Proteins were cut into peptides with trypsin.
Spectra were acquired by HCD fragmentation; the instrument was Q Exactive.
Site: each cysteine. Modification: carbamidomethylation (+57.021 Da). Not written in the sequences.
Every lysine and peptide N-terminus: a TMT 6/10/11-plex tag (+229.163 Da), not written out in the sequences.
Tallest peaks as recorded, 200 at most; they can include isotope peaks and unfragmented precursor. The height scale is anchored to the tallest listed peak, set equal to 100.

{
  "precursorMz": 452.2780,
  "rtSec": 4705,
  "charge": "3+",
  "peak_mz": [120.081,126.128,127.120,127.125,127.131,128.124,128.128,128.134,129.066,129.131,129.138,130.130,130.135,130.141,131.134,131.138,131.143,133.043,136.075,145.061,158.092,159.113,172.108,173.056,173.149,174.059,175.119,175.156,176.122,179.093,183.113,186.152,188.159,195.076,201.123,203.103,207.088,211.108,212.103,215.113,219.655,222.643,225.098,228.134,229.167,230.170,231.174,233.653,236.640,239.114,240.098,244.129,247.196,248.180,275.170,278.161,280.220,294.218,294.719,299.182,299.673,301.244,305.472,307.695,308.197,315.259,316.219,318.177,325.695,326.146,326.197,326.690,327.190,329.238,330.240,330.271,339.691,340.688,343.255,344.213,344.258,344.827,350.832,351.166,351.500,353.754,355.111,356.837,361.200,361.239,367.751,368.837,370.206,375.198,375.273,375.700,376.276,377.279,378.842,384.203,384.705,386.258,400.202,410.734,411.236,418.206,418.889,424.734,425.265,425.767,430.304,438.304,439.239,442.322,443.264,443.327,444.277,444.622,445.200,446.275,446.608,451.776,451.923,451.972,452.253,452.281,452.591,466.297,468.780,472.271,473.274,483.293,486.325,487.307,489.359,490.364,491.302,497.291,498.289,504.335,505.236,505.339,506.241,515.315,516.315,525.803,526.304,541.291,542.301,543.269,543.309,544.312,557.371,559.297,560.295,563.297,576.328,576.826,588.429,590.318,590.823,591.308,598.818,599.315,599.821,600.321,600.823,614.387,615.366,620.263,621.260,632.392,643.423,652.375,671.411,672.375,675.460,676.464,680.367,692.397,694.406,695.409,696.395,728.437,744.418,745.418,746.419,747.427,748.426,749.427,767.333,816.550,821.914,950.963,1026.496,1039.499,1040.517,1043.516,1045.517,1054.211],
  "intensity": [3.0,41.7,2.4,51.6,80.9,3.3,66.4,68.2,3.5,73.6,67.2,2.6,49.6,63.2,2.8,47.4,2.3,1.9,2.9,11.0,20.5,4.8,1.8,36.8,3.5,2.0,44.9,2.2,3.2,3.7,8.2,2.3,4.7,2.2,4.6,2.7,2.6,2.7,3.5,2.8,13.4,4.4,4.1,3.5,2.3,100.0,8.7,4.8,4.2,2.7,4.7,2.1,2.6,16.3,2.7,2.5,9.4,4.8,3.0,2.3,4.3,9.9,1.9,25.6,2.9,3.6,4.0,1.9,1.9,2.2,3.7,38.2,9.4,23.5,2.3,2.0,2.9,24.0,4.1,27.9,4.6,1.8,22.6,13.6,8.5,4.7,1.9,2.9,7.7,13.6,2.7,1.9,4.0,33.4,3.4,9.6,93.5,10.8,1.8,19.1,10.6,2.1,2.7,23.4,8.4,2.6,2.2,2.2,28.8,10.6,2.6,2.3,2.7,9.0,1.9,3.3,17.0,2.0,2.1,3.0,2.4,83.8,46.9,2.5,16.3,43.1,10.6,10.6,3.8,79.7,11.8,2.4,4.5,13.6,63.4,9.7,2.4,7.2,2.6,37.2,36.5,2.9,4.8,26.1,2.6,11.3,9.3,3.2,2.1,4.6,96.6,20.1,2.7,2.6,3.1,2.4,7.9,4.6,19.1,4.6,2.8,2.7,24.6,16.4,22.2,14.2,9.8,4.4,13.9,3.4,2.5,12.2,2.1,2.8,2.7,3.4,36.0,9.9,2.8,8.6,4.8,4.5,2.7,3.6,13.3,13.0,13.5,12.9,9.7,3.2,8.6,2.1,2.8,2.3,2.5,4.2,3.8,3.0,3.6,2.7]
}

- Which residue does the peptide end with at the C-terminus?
  K, that is, lysine.

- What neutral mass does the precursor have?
  1353.812 Da, found by subtracting 1.00728 from the m/z and multiplying the difference by 3.

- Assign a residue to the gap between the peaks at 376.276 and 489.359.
  Here the gap is 113.083, a match for leucine or isoleucine (L/I) with its residue mass of 113.084.

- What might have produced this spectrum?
  NQAHSVLK, 99%

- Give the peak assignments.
  reporter ion 126.13
reporter ion 127.12
reporter ion 127.13
reporter ion 127.13
reporter ion 128.12
reporter ion 128.13
reporter ion 128.13
reporter ion 129.13
reporter ion 129.14
reporter ion 130.13
reporter ion 130.14
reporter ion 130.14
reporter ion 131.13
reporter ion 131.14
reporter ion 131.14
whole tag 230.17
whole tag 13C 231.17
a1 316.22
b4 2+ 340.69
b1 344.21
b5-H2O 2+ 375.20
b5-H2O 2+ 13C 375.70
y1 376.28
y1 13C 377.28
b5 2+ 384.20
b5 2+ 13C 384.71
b6-H2O 2+ 424.73
a2 444.28
p-H2O 3+ 446.28
p-H2O 3+ 13C 446.61
p 3+ 452.28
b2 472.27
b2 13C 473.27
y2 489.36
y2 13C 490.36
a3 515.32
a3 13C 516.32
b3 543.31
b3 13C 544.31
y3 588.43
a4 652.38
y4 675.46
y4 13C 676.46
b4 680.37

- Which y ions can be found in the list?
  y1, y2, y3 and y4.